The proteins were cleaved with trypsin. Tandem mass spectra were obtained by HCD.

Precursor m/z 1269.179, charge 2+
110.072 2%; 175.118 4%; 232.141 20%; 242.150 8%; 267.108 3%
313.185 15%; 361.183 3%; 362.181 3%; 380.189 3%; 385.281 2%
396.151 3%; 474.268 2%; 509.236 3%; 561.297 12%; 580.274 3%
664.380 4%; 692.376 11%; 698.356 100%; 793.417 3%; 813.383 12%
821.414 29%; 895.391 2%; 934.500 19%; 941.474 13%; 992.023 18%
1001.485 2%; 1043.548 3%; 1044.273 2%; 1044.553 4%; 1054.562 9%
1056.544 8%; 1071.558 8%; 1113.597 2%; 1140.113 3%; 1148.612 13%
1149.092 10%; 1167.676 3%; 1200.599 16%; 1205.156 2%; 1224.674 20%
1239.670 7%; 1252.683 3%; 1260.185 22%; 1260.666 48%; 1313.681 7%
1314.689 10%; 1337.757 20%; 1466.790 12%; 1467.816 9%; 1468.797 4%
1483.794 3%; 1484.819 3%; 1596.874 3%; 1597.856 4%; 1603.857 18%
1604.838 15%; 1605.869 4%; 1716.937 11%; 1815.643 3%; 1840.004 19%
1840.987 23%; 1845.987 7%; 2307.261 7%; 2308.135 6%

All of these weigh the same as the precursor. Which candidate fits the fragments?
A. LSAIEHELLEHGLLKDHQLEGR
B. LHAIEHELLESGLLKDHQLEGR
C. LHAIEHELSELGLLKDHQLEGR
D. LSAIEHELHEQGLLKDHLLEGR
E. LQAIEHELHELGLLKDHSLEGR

Candidate E.

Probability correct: 0.99
Ions assigned: 175.118 [y1], 232.141 [y2], 361.183 [y3], 474.268 [y4], 561.297 [y5], 698.356 [y6], 813.383 [y7], 941.474 [y8], 1054.562 [y9], 1224.674 [y11], 1337.757 [y12], 1466.790 [y13], 1603.857 [y14], 1716.937 [y15], 1845.987 [y16], 992.023 [y17(2+)], 1056.544 [y18(2+)], 1148.612 [y20(2+)], 242.150 [b2], 313.185 [b3], 692.376 [b6], 821.414 [b7], 934.500 [b8], 1071.558 [b9], 1200.599 [b10], 1313.681 [b11], 1483.794 [b13], 1596.874 [b14], 1840.004 [b16], 793.417 [y14-18(2+)], 664.380 [a6], 1260.185 [p-18(2+)], 1260.666 [p-17(2+)], 267.108 [internal EH], 396.151 [internal EHE], 509.236 [internal IEHE], 110.072 [immonium H], 1314.689 [b11 iso1]